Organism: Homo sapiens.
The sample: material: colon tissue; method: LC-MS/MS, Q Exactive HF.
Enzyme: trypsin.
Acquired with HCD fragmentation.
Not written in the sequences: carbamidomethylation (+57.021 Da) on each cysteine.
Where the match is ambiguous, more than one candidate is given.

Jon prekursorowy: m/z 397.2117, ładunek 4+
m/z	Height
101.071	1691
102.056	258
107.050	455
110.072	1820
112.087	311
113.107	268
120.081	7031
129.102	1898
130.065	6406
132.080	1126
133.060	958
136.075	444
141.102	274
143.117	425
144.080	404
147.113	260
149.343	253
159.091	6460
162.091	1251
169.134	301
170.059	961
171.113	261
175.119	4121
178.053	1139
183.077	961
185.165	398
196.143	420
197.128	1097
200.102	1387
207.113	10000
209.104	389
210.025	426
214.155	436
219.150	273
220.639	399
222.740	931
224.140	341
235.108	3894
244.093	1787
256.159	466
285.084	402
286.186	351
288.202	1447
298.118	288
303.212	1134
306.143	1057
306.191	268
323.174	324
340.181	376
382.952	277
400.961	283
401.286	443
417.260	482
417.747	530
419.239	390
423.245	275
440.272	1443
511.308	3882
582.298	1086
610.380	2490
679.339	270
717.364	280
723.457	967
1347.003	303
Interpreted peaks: 101.071 = imm Q | 110.072 = imm H | 112.087 = imm R-NH3 | 120.081 = imm F | 143.117 = int(VA-CO) | 159.091 = imm W | 171.113 = int(VA) | 175.119 = y1 | 200.102 = int(AQ) | 207.113 = a2 | 209.104 = int(AH) | 220.639 = y3^2+ | 235.108 = b2 | 244.093 = int(DQ) | 256.159 = y4^2+ | 286.186 = y2-NH3 | 303.212 = y2 | 306.143 = b3 | 417.747 = y7-NH3^2+ | 423.245 = y3-NH3 | 440.272 = y3 | 511.308 = y4 | 610.380 = y5 | 723.457 = y6
Proposed peptide: SFAQWDQLVAHKR (99%)
Mods: none | Formula: C72H108N22O19 | Share of listed intensity explained: 65% | From protein: DNA-binding protein REPIN1 (REPIN1, Q9BWE0) | Precursor neutral mass: 1584.818 Da